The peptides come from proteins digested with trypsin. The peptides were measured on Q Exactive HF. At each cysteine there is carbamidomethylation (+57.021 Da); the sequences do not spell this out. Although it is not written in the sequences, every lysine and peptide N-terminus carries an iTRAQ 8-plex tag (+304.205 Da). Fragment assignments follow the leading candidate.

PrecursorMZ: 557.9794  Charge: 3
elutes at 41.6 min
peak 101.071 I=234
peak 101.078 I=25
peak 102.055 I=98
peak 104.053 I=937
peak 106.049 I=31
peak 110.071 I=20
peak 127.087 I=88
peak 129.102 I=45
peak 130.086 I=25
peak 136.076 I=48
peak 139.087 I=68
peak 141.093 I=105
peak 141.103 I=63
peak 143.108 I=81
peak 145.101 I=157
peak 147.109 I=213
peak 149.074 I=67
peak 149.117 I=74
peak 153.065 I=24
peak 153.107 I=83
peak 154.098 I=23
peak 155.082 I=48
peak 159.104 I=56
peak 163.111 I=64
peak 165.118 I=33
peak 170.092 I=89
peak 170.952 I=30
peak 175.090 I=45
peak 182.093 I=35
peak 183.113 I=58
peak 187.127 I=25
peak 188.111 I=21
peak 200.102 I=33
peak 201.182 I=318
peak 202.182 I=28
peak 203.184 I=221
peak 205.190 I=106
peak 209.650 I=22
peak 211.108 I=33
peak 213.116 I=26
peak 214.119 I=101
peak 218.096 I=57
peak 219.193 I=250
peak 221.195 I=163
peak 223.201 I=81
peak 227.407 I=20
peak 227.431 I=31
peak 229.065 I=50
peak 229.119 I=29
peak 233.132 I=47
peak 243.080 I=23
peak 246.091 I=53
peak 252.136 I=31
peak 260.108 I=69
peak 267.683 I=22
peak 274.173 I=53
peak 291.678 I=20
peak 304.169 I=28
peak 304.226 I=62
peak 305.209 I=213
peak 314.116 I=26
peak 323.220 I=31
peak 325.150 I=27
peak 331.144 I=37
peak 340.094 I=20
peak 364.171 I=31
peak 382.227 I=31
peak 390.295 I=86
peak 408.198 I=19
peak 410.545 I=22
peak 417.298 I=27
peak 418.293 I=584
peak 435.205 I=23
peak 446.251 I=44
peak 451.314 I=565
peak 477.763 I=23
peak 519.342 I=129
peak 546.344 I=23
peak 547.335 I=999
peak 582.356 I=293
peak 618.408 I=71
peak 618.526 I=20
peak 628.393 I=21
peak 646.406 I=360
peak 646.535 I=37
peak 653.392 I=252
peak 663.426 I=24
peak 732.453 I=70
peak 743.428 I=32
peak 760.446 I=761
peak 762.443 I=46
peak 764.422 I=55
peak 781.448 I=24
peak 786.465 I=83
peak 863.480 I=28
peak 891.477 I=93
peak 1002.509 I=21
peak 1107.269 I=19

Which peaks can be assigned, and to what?
451.314 → y1
582.356 → y2
291.678 → y2^2+
653.392 → y3
781.448 → y4
418.293 → b1
547.335 → b2
646.406 → b3
760.446 → b4
891.477 → b5
764.422 → y4-NH3
628.393 → b3-H2O
743.428 → b4-NH3
1002.509 → b6-NH3
390.295 → a1
519.342 → a2
618.408 → a3
732.453 → a4
200.102 → int. QA
211.108 → int. EV-H2O
218.096 → int. NM-CO
229.119 → int. EV
246.091 → int. NM
331.144 → int. MQA
101.071 → immonium Q
102.055 → immonium E
104.053 → immonium M
305.209 → tag ion

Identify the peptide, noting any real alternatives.
LEVNMQAMK - 99%

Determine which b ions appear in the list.
b1, b2, b3, b4 and b5.

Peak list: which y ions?
y1, y2, y3 and y4.